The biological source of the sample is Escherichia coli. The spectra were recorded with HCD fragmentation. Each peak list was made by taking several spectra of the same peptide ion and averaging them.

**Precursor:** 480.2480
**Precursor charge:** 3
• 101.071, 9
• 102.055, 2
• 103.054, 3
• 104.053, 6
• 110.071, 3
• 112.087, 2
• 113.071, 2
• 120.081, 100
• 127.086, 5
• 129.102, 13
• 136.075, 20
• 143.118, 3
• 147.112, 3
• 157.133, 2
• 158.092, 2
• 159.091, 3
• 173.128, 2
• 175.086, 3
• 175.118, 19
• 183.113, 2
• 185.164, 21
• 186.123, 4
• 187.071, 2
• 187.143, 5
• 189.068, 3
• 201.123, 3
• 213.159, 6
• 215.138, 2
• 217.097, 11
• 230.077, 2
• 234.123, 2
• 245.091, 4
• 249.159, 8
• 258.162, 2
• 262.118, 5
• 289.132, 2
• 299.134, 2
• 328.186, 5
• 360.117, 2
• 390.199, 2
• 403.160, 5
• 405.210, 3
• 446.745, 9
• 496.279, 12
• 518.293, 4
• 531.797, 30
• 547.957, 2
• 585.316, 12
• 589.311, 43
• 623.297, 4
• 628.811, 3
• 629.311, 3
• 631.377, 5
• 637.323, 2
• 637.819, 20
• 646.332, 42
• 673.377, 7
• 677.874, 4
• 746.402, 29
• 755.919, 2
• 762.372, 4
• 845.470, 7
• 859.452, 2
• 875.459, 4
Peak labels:
175.118: y1 +R
623.297: y5
390.199: y6++ +R
446.745: y7++ +I
496.279: y8++ +V
531.797: y9++ +A
589.311: y10++ +D
646.332: y11++ +N
262.118: b2 +FN
158.092: y1-NH3
289.132: y2-NH3
762.372: y6-NH3
875.459: y7-NH3
637.323: y11-H2O++
637.819: y11-NH3++
245.091: b2-NH3
360.117: b3-NH3
234.123: a2
185.164: int VI-CO
187.071: int DA
213.159: int VI
230.077: int ND
104.053: Imm-M
112.087: Imm-R-NH3
120.081: Imm-F
Candidates:
1) FNDAVIRSMVMR, very strong, 99%
Molecular formula: C61H103N19O17S2
Protein: Small ribosomal subunit protein bS6 (rpsF, P02358)
Residues: 80-91
Species: Escherichia coli
Order not shown by the fragments: S8-M11